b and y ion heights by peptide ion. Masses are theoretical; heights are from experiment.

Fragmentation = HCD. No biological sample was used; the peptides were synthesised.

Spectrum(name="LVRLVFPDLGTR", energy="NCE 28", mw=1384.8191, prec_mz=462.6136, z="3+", ms2=[
    (175.1190, 4, "y1"),
    (213.1598, 3, "b2"),
    (223.6397, 3, "y4^2"),
    (241.6761, 1, "b4^2"),
    (276.1666, 2, "y2"),
    (291.2103, 5, "b5^2"),
    (329.6796, 100, "y6^2"),
    (333.1881, 39, "y3"),
    (364.7445, 2, "b6^2"),
    (369.2609, 5, "b3"),
    (403.2138, 10, "y7^2"),
    (413.2709, 1, "b7^2"),
    (446.2722, 55, "y4"),
    (470.7844, 1, "b8^2"),
    (482.3449, 9, "b4"),
    (561.2991, 48, "y5"),
    (581.4133, 71, "b5"),
    (587.3406, 8, "y10^2"),
    (636.8748, 6, "y11^2"),
    (658.3519, 84, "y6"),
    (728.4818, 70, "b6"),
    (805.4203, 5, "y7"),
    (940.5615, 13, "b8")
])

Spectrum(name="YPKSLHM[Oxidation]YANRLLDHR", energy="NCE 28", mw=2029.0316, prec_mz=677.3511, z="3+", ms2=[
    (175.1190, 13, "y1"),
    (261.1234, 5, "b2"),
    (312.1779, 100, "y2"),
    (389.2183, 6, "b3"),
    (476.2504, 2, "b4"),
    (579.3123, 3, "y9^2"),
    (589.3344, 4, "b5"),
    (652.8300, 2, "y10^2"),
    (721.3595, 10, "y11^2"),
    (726.3933, 3, "b6"),
    (745.8823, 5, "b12^2"),
    (777.9016, 6, "y12^2"),
    (802.4243, 2, "b13^2"),
    (821.4175, 21, "y13^2"),
    (859.9378, 59, "b14^2"),
    (885.4650, 18, "y14^2"),
    (928.4672, 4, "b15^2"),
    (933.9914, 5, "y15^2")
])

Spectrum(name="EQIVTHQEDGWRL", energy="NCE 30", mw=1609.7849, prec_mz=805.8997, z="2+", ms2=[
    (258.1085, 100, "b2"),
    (288.2030, 6, "y2"),
    (371.1925, 42, "b3"),
    (470.2609, 7, "b4"),
    (474.2823, 1, "y3"),
    (520.7490, 28, "y8^2"),
    (531.3038, 69, "y4"),
    (571.2729, 22, "y9^2"),
    (620.8071, 21, "y10^2"),
    (646.3307, 16, "y5"),
    (677.3491, 20, "y11^2"),
    (708.3675, 5, "b6"),
    (740.3524, 15, "b12^2"),
    (741.3784, 5, "y12^2"),
    (775.3734, 26, "y6"),
    (836.4261, 4, "b7"),
    (903.4319, 51, "y7"),
    (965.4687, 4, "b8"),
    (1040.4908, 58, "y8"),
    (1080.4956, 8, "b9"),
    (1137.5171, 1, "b10"),
    (1141.5385, 94, "y9"),
    (1240.6069, 53, "y10"),
    (1353.6909, 21, "y11")
])

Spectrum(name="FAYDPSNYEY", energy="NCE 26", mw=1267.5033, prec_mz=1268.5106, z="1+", ms2=[
    (219.1128, 4, "b2"),
    (311.1237, 1, "y2"),
    (382.1761, 2, "b3"),
    (474.1871, 1, "y3"),
    (497.2031, 12, "b4"),
    (588.2300, 2, "y4"),
    (594.2559, 4, "b5"),
    (675.2620, 1, "y5"),
    (681.2878, 8, "b6"),
    (772.3148, 100, "y6"),
    (795.3308, 21, "b7"),
    (887.3417, 16, "y7"),
    (958.3941, 37, "b8"),
    (1050.4050, 6, "y8"),
    (1087.4368, 26, "b9"),
    (1121.4421, 1, "y9")
])

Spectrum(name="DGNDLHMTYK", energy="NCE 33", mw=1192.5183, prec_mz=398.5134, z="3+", ms2=[
    (147.1128, 100, "y1"),
    (173.0557, 21, "b2"),
    (287.0986, 15, "b3"),
    (310.1761, 53, "y2"),
    (340.1653, 86, "y5^2"),
    (396.7073, 26, "y6^2"),
    (411.2238, 46, "y3"),
    (454.2207, 26, "y7^2"),
    (511.2422, 8, "y8^2"),
    (515.2096, 4, "b5"),
    (542.2643, 64, "y4"),
    (679.3232, 40, "y5"),
    (792.4073, 7, "y6"),
    (907.4342, 5, "y7")
])

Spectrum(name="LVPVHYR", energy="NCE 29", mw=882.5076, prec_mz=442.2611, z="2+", ms2=[
    (175.1190, 8, "y1"),
    (213.1598, 9, "b2"),
    (287.6584, 6, "y4^2"),
    (336.1848, 96, "y5^2"),
    (338.1823, 7, "y2"),
    (385.7190, 2, "y6^2"),
    (475.2412, 49, "y3"),
    (574.3096, 16, "y4"),
    (671.3624, 100, "y5")
])

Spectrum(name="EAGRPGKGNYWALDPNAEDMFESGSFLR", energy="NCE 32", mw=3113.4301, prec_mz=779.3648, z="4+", ms2=[
    (175.1190, 21, "y1"),
    (201.0870, 8, "b2"),
    (288.2030, 8, "y2"),
    (414.2096, 19, "b4"),
    (435.2714, 9, "y3"),
    (471.7376, 3, "y8^2"),
    (505.9161, 2, "b14^3"),
    (511.2623, 2, "b5"),
    (522.3035, 14, "y4"),
    (538.2671, 4, "b15^3"),
    (576.2814, 2, "b16^3"),
    (579.3250, 45, "y5"),
    (599.9604, 7, "b17^3"),
    (608.7965, 5, "b11^2"),
    (644.3151, 8, "b12^2"),
    (666.3569, 99, "y6"),
    (696.3787, 3, "b7"),
    (700.8571, 13, "b13^2"),
    (758.3706, 100, "b14^2"),
    (795.3995, 86, "y7"),
    (806.8970, 7, "b15^2"),
    (863.9185, 24, "b16^2"),
    (867.4431, 3, "b9"),
    (899.4370, 13, "b17^2"),
    (942.4680, 59, "y8"),
    (963.9583, 3, "b18^2"),
    (1021.4717, 34, "b19^2"),
    (1030.5065, 6, "b10"),
    (1073.5084, 15, "y9"),
    (1086.9919, 6, "b20^2"),
    (1188.5354, 22, "y10"),
    (1216.5858, 4, "b11"),
    (1287.6229, 4, "b12"),
    (1317.5780, 5, "y11"),
    (1400.7069, 6, "b13"),
    (1515.7339, 14, "b14")
])

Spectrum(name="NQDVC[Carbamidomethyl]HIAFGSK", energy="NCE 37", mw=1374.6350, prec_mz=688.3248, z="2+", ms2=[
    (147.1128, 58, "y1"),
    (234.1448, 43, "y2"),
    (243.1088, 58, "b2"),
    (291.1663, 71, "y3"),
    (358.1357, 48, "b3"),
    (438.2347, 79, "y4"),
    (457.2041, 13, "b4"),
    (509.2718, 100, "y5"),
    (622.3559, 48, "y6"),
    (754.2937, 11, "b6"),
    (759.4148, 37, "y7"),
    (919.4454, 54, "y8"),
    (1133.5408, 35, "y10")
])